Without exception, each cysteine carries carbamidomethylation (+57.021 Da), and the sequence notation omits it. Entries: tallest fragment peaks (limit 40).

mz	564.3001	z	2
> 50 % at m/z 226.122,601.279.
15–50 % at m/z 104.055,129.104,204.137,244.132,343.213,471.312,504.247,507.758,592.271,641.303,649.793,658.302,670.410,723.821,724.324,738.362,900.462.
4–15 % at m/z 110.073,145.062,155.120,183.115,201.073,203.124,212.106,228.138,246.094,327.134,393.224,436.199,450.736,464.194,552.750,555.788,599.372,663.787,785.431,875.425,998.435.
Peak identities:
| m/z | ion |
|---|---|
| 343.213 | y3+ +PAR |
| 471.312 | y4+ +K |
| 599.372 | y5+ +Q |
| 670.410 | y6+ +A |
| 785.431 | y7+ +D |
| 393.224 | y7++ |
| 900.462 | y8+ +D |
| 450.736 | y8++ |
| 507.758 | y9++ +N |
| 228.138 | b2+ +LN |
| 555.788 | precursor-NH3++ |
Suggested sequence: LNDDAQKPAR - near certain
PTMs: none | Mass error: +11.1 ppm | Backbone bonds with an ion: 7 of 9 | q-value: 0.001 | Protein match: Arginine--tRNA ligase (argS, A0AAW9K761) | Protein positions: 528-537 | Protein's organism: Carnobacterium maltaromaticum

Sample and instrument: Conditions of this sample: material: bacterial cells; medium: meat simulation medium; time: exponential growth phase. The peptides result from digestion with trypsin. Note that the data were acquired on Q Exactive HF-X with HCD fragmentation.